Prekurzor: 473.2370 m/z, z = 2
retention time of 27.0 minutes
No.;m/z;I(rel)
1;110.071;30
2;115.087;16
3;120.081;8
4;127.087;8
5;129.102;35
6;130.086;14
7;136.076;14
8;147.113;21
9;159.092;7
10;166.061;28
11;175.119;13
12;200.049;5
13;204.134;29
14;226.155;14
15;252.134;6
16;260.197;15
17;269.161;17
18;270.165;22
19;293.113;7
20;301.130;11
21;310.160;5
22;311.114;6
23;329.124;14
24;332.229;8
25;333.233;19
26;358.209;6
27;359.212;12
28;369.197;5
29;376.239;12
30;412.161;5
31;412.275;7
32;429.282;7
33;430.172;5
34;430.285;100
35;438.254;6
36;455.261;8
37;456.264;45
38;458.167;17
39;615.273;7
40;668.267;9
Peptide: [+27.9949]-HYELDLK (prob. 90%)
Mods: formylation on the N-terminus; Precursor mass error: -1.0 ppm; Share of listed intensity explained: 35%; Bonds covered: 5 of 6; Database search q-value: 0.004; Observed mass: 944.459 Da; Residues the ladder does not order: L4-D5
Fragment assignments:
129.102  y1-H2O
110.071  immonium H
166.061  b1
147.113  y1
458.167  b3
260.197  y2
136.076  immonium Y
130.086  y1-NH3
329.124  b2
301.130  a2
668.267  b5-H2O
311.114  b2-H2O
430.172  a3

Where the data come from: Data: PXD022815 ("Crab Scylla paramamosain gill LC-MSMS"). Species: Scylla paramamosain. The enzyme used for digestion was trypsin. Spectra from Orbitrap Fusion Lumos, fragmentation method HCD.